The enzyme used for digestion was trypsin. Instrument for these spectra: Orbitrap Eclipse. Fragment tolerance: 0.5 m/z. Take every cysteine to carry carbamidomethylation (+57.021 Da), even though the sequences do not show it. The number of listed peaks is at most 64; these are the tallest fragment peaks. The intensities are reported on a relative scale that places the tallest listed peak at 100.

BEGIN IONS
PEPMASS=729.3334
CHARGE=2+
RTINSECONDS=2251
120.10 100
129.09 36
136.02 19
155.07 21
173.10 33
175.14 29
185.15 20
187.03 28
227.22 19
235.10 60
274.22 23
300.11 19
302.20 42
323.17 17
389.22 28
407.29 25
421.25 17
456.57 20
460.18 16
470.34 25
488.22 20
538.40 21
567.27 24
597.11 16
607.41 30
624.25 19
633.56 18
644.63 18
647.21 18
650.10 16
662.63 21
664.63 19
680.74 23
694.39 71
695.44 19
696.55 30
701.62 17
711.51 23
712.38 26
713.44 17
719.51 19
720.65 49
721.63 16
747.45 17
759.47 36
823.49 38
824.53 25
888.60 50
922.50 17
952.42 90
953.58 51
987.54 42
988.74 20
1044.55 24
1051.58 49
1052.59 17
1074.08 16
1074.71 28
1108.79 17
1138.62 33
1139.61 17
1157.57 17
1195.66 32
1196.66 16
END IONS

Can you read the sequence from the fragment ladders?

Neutral mass 1456.652 Da (precursor m/z 729.3334, 2+).

y series, C-terminal end first, starting from the mass of water plus a proton (19.018):
y1 175.14: +156.12 = R
y2 274.22: +99.08 = V
y3 421.25: +147.03 = a mass that would fit F, or M(+15.99)
y? 607.41: +186.16 = maybe W, or A + D, or E + G, or S + V; order not shown
y? 694.39: +86.98 = S
y? 823.49: +129.10 = E
y? 952.42: +128.93 = E
y? 1051.58: +99.16 = V
y? 1138.62: +87.04 = S
Last y ion to MH+: 319.04 = maybe R + Y; order not shown

b ions in order from the N-terminus, measured from a proton (1.007):
b2 173.10: +172.09 = maybe A + T, or D + G; order not shown
b4 407.29: +234.19 = maybe A + Y, or F + S, or H + P, or M(+15.99) + S; order not shown

The complement of y 1138.62 lies 146.95 from b 173.10: F

Sequence with mass gaps: (172.09 Da)FSVEES(186.16 Da)(147.03 Da)VR.

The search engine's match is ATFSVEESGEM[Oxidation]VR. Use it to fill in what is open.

- AT: calculated 172.085, observed 172.09
- GE: calculated 186.064, observed 186.16
- M[Oxidation]: calculated 147.035, observed 147.03
Whole peptide: calculated 1456.650 Da, measured 1456.652.

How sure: 99%
Annotated peaks:
175.14	y1
274.22	y2
421.25	y3
607.41	y5
694.39	y6
823.49	y7
952.42	y8
1051.58	y9
1138.62	y10
173.10	b2
407.29	b4
155.07	b2-H2O
302.20	b3-H2O
389.22	b4-H2O
720.65	p-H2O++
120.10	imm(F)
695.44	y6 isotope
824.53	y7 isotope
953.58	y8 isotope
1052.59	y9 isotope
1139.61	y10 isotope